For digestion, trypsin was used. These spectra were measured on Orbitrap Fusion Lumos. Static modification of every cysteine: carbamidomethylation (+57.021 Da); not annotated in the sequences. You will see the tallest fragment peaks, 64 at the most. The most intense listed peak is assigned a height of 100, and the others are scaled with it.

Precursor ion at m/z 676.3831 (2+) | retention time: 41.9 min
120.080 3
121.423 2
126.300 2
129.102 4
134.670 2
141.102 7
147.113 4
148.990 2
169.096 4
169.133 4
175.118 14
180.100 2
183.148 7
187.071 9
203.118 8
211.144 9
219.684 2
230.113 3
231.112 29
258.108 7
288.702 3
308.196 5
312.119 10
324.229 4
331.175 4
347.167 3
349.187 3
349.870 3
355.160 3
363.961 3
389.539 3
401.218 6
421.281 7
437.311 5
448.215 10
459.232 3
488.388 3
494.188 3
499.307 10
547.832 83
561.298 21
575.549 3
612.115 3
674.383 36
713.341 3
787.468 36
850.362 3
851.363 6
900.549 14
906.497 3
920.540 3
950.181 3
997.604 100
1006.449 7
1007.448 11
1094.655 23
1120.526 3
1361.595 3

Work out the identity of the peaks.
{"175.118": "y1+ +R", "347.167": "y3+ +GD", "448.215": "y4+ +T", "561.298": "y5+ +I", "674.383": "y6+ +L", "787.468": "y7+ +L", "900.549": "y8+ +L", "997.604": "y9+ +P", "499.307": "y9++", "1094.655": "y10+ +P", "547.832": "y10++", "187.071": "b2+ +AD", "258.108": "b3+ +A", "355.160": "b4+ +P", "230.113": "a3+", "141.102": "internal AP-CO", "169.096": "internal AP", "183.148": "internal PL-CO", "211.144": "internal PL", "308.196": "internal PPL", "324.229": "internal PLL", "421.281": "internal PPLL", "437.311": "internal PLLL"}

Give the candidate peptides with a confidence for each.
ADAPPLLLITGDR (99%)

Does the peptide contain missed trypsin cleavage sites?
None.

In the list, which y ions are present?
y1, y3, y4, y5, y6, y7, y8, y9 and y10.

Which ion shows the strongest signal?
You are looking at y9+ at m/z 997.604, which corresponds to the last 9 residues (PLLLITGDR), charge 1+.

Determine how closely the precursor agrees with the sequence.
theoretical_mz=676.3826; error=+0.7 ppm.